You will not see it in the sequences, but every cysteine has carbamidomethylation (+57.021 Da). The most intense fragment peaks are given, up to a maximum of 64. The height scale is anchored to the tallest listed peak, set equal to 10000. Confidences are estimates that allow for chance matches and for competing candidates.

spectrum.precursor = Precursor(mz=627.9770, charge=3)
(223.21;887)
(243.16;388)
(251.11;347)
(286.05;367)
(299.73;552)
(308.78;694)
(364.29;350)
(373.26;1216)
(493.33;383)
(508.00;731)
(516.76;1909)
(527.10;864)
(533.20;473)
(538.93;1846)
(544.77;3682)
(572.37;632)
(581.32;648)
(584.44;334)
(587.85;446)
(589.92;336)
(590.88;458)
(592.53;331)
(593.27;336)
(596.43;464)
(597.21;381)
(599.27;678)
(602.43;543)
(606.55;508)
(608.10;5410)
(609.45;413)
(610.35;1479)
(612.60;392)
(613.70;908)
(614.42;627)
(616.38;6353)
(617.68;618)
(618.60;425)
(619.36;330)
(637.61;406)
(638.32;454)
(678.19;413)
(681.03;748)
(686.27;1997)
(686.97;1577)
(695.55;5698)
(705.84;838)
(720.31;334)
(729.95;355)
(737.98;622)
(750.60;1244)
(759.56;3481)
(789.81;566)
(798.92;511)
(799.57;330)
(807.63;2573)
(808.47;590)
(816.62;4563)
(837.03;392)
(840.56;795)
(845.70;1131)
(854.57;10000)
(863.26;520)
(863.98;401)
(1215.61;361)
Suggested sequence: SYNKDLESAEERRER
Match probability: 0.99
Molecular formula: C76H124N26O30
Theoretical neutral mass: 1880.8977 Da
Error: +6.1 ppm
Backbone bonds with an ion: 10 of 14
Source protein: 26S proteasome non-ATPase regulatory subunit 3 (PSMD3, O43242)
Position in protein: 500-514
Species: Homo sapiens
Observed mass: 1880.909 Da
Stretches of unproven order: S1-Y2, S8-E10
Matched peaks:
223.21,a2
251.11,b2
373.26,y5 2+
493.33,b4
516.76,y8 2+
527.10,b13 3+
544.77,y13 3+
581.32,y9 2+
608.10,b5
616.38,y4
686.27,y11-H2O 2+
695.55,y11 2+
750.60,y12-H2O 2+
759.56,y12 2+
807.63,y13-H2O 2+
816.62,y13 2+
854.57,b14 2+

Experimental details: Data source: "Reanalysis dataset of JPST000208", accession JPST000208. This one is from Homo sapiens. Experimental condition: material: cultured cells; health: colorectal cancer; mixed cell lines: SW480 (non-metastatic) and SW620 (metastatic). Proteins were digested with trypsin. Instrument of acquisition: LTQ Orbitrap Velos. Fragment m/z values are accurate only to about 0.5.